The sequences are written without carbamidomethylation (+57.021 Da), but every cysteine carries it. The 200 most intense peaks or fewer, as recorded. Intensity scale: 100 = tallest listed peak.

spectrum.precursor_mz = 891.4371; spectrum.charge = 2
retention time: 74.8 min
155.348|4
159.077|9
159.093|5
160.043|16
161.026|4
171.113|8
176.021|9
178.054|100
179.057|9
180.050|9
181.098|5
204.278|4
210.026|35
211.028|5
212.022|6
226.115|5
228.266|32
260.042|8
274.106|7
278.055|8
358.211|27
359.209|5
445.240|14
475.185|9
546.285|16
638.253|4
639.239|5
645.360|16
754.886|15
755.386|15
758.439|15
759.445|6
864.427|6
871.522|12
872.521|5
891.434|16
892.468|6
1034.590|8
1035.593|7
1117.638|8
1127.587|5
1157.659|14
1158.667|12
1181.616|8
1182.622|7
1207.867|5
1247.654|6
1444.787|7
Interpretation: SADPTEM(ox)YLLVTSPNK
Reliability: 99%
Elemental formula: C77H124N18O28S | Precursor error: +2.4 ppm | Share of listed intensity explained: 38% | Bonds covered: 10 of 15 | Measured neutral mass: 1780.860 Da | Cleavage: one end was not made by the enzyme
Explained peaks:
358.21 y3
445.24 y4
546.29 y5
645.36 y6
758.44 y7
871.52 y8
1034.59 y9
1181.62 y10
754.89 y13^2
159.08 b2
274.11 b3
891.43 precursor^2
475.19 internal PTEM(ox)
638.25 internal PTEM(ox)Y
755.39 y13^2 13C
759.45 y7 13C
872.52 y8 13C
1035.59 y9 13C
1182.62 y10 13C

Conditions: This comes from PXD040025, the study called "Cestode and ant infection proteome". Source organism: Temnothorax nylanderi. Digestion of the proteins employed trypsin. Fragment spectra were generated by HCD and measured on Q Exactive HF.